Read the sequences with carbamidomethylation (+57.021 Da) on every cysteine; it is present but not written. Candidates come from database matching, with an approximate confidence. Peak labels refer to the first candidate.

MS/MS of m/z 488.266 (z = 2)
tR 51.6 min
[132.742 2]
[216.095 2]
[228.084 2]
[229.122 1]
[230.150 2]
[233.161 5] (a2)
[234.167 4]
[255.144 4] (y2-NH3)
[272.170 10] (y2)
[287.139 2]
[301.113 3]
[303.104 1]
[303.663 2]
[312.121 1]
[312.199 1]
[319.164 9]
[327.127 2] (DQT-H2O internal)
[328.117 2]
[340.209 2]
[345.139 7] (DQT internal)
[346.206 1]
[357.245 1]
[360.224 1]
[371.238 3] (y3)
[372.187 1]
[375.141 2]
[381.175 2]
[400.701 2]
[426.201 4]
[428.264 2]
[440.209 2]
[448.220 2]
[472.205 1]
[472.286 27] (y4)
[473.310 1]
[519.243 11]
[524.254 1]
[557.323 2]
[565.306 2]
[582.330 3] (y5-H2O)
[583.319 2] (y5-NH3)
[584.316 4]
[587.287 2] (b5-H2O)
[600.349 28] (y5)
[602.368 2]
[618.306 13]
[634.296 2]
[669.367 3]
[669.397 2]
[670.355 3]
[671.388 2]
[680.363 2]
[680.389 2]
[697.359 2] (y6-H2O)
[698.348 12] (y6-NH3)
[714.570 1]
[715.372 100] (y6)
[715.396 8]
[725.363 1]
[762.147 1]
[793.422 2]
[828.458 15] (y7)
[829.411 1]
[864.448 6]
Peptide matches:
- FLDQTVPR, near certain
PTMs: none
Explained intensity: 63%
Backbone bonds with an ion: 6 of 7
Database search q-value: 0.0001
Protein match: Sulfide:quinone oxidoreductase, mitochondrial (hmt2, O94284)
Location: 413-420

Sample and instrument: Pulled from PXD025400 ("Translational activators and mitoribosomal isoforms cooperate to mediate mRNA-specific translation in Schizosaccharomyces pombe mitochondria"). Material from Schizosaccharomyces pombe 927 was analysed. enzyme=trypsin. Spectra from timsTOF Pro.